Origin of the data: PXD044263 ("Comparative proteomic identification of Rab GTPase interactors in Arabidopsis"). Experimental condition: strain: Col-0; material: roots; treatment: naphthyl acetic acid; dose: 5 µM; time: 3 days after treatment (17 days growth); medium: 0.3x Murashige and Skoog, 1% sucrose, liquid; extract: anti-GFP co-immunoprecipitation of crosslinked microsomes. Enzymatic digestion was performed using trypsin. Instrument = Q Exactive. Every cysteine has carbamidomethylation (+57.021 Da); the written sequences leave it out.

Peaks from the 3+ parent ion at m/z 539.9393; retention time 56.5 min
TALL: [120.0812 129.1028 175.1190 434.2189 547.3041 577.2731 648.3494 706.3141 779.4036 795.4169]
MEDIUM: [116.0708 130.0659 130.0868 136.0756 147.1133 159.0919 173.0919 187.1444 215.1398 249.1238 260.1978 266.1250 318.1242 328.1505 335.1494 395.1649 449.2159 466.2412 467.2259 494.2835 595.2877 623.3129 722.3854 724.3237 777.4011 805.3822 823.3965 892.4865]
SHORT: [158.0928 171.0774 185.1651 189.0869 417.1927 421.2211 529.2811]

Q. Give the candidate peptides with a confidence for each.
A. ESIHQEVFTLVCR
Estimated probability: 99%
Competing matches: n/a

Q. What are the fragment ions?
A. 120.0812 imm(F); 434.2189 y3; 648.3494 y5; 547.3041 y4; 706.3141 b6-H2O; 175.1190 y1; 795.4169 y6; 577.2731 b5-H2O; 724.3237 b6; 318.1242 y2-NH3; 335.1494 y2; 187.1444 int. TL-CO; 449.2159 b4-H2O; 805.3822 b7-H2O; 595.2877 b5; 823.3965 b7; 215.1398 int. TL; 266.1250 int. HQ; 466.2412 int. SIHQ; 777.4011 y6-H2O; 395.1649 int. HQE; 249.1238 int. FT; 467.2259 b4; 189.0869 a2; 158.0928 y1-NH3; 417.1927 y3-NH3

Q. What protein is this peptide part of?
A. (thale cress) hypothetical protein (AT9943_LOCUS23186, A0A7G2FN03), residues 568 to 580 (shared; other genes: 5).

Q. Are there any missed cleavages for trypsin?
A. No missed sites.

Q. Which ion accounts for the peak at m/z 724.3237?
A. That's b6 at m/z 724.3237, in other words the first 6 residues (ESIHQE), charge 1+.

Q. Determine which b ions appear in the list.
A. b4, b5, b6 and b7.